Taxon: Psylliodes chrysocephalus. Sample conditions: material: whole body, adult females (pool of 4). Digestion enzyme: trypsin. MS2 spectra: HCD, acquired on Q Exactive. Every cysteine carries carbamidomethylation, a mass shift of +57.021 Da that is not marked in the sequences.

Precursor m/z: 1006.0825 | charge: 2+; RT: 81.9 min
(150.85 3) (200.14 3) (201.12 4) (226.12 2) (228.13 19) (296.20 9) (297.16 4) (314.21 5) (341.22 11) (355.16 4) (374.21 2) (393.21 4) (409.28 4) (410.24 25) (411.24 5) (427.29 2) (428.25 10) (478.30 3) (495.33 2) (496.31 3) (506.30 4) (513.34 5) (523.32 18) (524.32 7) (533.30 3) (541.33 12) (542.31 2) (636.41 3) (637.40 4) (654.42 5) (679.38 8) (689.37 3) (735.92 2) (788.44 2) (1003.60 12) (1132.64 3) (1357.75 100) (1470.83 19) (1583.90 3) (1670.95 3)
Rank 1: LNISIIPQEPILFSASLR
Confidence: probable
Mods: none | Monoisotopic mass: 2010.1514 Da | Share of listed intensity explained: 85% | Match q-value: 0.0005 | Protein match: Uncharacterized protein (PSYICH_LOCUS892, A0A9P0CGI8) | Species: Psylliodes chrysocephalus | Precursor neutral mass: 2010.150 Da
Fragment matches: [(200.14, "a(2)"), (201.12, "IS internal"), (226.12, "PQ internal"), (228.13, "b(2)"), (296.20, "ISI-H2O internal"), (314.21, "ISI internal"), (341.22, "b(3)"), (355.16, "PQE internal"), (410.24, "b(4)-H2O"), (427.29, "ISII internal"), (428.25, "b(4)"), (513.34, "a(5)"), (523.32, "b(5)-H2O"), (533.30, "y(5)"), (541.33, "b(5)"), (636.41, "b(6)-H2O"), (637.40, "b(6)-NH3"), (654.42, "b(6)"), (679.38, "y(12)(2+)"), (735.92, "y(13)(2+)"), (1003.60, "y(9)"), (1132.64, "y(10)"), (1357.75, "y(12)"), (1470.83, "y(13)"), (1583.90, "y(14)"), (1670.95, "y(15)")]